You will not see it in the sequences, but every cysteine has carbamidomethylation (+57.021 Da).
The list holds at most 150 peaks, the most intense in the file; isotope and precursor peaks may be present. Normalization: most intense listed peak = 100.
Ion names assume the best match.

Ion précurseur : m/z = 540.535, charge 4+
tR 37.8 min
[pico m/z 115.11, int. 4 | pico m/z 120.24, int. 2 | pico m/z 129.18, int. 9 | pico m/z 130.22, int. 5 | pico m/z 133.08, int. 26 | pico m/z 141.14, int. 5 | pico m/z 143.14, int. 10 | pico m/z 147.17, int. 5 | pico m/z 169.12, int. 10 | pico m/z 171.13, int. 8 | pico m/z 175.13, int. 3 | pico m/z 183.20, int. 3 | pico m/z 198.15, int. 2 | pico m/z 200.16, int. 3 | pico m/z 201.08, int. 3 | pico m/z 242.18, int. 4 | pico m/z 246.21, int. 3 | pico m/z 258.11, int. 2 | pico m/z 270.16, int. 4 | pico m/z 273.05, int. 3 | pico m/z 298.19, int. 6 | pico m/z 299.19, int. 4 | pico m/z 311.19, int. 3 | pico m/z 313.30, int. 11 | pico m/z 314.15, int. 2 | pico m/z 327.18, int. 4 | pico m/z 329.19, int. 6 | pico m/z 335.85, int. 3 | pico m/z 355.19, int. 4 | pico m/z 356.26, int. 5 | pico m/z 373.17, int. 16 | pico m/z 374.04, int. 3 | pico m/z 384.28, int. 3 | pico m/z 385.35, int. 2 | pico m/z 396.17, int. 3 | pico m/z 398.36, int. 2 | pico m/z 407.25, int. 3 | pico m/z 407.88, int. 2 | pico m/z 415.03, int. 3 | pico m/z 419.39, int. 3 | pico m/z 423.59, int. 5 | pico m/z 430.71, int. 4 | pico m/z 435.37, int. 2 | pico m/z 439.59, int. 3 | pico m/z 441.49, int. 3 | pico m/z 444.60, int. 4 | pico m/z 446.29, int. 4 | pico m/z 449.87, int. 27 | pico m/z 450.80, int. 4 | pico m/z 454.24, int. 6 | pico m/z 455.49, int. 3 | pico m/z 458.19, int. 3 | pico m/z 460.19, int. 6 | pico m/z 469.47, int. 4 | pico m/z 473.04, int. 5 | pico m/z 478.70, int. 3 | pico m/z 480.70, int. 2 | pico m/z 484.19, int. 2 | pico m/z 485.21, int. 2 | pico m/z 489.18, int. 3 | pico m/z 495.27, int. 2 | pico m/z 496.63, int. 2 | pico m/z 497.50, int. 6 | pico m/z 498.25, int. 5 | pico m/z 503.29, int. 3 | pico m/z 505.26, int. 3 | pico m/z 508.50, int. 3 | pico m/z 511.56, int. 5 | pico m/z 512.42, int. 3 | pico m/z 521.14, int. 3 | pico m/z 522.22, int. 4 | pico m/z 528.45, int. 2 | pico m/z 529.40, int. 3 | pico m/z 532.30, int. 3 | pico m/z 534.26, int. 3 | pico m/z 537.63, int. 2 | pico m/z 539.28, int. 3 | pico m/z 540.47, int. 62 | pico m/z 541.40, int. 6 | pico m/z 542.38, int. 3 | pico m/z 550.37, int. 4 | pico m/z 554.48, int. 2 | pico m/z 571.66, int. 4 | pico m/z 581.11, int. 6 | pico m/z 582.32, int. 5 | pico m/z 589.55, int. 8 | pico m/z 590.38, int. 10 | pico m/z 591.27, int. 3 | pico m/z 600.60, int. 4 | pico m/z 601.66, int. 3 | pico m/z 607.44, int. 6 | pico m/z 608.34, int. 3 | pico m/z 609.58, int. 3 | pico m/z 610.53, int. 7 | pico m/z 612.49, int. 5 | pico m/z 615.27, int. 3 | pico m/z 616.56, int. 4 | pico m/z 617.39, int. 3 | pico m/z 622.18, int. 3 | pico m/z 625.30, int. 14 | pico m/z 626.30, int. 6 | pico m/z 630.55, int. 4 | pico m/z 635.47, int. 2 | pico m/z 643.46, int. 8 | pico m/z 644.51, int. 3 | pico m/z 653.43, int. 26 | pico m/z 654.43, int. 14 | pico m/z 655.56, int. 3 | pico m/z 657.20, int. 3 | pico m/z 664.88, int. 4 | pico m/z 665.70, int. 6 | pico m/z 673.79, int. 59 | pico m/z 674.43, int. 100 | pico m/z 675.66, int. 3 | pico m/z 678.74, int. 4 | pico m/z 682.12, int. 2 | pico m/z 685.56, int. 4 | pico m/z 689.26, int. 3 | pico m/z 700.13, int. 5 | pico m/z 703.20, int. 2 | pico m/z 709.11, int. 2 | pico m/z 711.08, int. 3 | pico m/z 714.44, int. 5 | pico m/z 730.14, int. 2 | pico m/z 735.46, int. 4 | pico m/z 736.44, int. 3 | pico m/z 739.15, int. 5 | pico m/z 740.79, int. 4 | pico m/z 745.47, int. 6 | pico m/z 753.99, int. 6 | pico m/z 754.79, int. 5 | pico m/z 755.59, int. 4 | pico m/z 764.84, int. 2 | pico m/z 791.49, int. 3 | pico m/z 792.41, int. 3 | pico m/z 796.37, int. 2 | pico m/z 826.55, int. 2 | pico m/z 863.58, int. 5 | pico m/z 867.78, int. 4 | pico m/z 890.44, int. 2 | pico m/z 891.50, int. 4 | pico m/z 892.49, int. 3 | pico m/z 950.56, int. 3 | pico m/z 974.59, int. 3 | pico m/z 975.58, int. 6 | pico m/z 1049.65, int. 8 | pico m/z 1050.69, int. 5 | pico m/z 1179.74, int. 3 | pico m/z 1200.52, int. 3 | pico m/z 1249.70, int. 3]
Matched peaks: 129.18 y1-H2O | 147.17 y1 | 200.16 b2 | 373.17 y3 | 374.04 y3 13C | 398.36 b4 | 449.87 y12+++ | 460.19 y4 | 607.44 y5 | 608.34 y5 13C | 625.30 y11++ | 653.43 b7 | 654.43 b7 13C | 673.79 y12++ | 735.46 y6 | 863.58 y7 | 1049.65 y9 | 1050.69 y9 13C | 1249.70 y11
ID: AKVVAALCPAEGEQKFSPEK, probability 0.99
Molecular formula: C95H155N25O30S | Monoisotopic mass: 2158.1092 Da | Share of listed intensity explained: 24% | Bonds covered: 12 of 19 | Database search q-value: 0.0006

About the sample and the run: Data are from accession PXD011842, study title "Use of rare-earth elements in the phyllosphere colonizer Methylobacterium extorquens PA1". Derived from Methylorubrum extorquens PA1. The sample: strain: PA1; material: bacterial cells. Protease for the digest: trypsin. Spectra from Orbitrap Fusion, fragmentation method HCD. The fragment scans are low resolution (about ±0.5 m/z).